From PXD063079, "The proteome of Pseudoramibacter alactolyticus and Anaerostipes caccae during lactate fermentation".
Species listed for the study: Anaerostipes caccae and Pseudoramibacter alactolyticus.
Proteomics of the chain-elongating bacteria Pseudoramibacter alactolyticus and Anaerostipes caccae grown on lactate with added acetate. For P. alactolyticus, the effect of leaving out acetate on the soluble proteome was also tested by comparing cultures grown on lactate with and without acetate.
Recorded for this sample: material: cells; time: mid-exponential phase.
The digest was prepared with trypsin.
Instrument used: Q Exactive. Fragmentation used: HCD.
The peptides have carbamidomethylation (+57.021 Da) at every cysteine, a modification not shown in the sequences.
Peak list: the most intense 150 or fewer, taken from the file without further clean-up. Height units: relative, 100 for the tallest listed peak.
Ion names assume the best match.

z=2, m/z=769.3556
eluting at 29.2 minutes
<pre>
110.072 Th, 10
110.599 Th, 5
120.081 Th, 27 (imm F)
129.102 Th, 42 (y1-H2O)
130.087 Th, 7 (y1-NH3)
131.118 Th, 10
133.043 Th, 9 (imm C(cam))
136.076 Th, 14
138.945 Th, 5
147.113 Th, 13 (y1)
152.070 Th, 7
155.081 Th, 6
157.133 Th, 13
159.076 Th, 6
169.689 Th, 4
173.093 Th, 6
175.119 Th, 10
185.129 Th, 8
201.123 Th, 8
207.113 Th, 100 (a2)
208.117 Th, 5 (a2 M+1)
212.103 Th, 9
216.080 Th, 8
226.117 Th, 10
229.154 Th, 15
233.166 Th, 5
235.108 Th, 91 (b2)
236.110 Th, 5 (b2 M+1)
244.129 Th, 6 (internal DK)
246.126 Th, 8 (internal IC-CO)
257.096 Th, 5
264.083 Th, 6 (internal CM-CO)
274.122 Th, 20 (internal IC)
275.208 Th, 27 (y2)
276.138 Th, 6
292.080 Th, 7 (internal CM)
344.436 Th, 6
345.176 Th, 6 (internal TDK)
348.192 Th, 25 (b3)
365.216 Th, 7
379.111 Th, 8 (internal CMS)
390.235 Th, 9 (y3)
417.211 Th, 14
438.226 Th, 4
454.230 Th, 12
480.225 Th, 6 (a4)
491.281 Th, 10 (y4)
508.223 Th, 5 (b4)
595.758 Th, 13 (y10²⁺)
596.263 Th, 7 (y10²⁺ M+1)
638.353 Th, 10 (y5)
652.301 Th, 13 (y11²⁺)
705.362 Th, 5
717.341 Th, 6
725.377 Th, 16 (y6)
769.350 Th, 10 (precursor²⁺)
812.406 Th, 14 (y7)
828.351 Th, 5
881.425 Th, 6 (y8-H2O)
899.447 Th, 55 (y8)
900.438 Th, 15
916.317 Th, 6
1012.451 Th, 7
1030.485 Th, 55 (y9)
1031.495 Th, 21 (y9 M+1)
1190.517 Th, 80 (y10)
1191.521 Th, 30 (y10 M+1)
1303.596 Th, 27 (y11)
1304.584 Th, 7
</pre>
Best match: SFICMSSSFTDKK (confident, 99%)
Precursor error: +0.9 ppm; Backbone bonds with an ion: 11 of 12; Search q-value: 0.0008; Order taken from the database: S1-F2